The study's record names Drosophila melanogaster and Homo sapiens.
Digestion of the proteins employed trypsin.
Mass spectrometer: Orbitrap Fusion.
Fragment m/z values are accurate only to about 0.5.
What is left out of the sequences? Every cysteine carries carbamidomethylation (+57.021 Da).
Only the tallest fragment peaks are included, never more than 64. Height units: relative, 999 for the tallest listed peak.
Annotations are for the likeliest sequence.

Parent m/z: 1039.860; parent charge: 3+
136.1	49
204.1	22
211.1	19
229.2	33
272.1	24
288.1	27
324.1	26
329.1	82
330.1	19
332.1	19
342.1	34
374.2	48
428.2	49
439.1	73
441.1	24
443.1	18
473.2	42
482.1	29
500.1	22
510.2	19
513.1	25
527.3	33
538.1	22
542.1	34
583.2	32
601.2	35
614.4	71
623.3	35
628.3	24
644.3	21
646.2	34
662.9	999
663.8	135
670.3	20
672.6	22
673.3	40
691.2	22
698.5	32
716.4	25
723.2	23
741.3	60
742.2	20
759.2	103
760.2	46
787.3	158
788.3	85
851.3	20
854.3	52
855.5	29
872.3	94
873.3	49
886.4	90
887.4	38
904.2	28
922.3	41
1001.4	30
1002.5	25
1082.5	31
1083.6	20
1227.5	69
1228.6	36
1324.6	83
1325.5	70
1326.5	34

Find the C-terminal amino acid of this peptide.
Arginine, written R.

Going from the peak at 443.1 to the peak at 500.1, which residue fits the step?
gap=57.0; residue=glycine (G); residue mass=57.0

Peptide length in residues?
29 residues long.

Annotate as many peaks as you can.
[(272.1, "y2 +PR"), (329.1, "y3 +G"), (428.2, "y4 +V"), (527.3, "y5 +V"), (787.3, "y7 +PY"), (886.4, "y8 +V"), (1001.4, "y9 +D"), (1227.5, "y11 +PE"), (1324.6, "y12 +P"), (662.9, "y12²⁺"), (342.1, "b3 +IDI"), (443.1, "b4 +T"), (500.1, "b5 +G"), (601.2, "b6 +T"), (759.2, "b8 +SA"), (872.3, "b9 +L"), (1082.5, "b11 +PL"), (716.4, "b14²⁺ +YVS"), (673.3, "y6-NH3"), (324.1, "b3-H2O"), (482.1, "b5-H2O"), (583.2, "b6-H2O"), (670.3, "b7-H2O"), (741.3, "b8-H2O"), (854.3, "b9-H2O"), (742.2, "b8-H2O isotope"), (760.2, "b8 isotope"), (788.3, "y7 isotope"), (873.3, "b9 isotope"), (1083.6, "b11 isotope"), (1228.6, "y11 isotope"), (1325.5, "y12 isotope")]

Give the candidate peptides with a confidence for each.
IDITGTSALPLYVSMCAPPEDVPYVVGPR 0.99

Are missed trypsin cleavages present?
Missed sites: 0.

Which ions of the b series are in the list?
b3, b4, b5, b6, b8, b9, b11 and b14.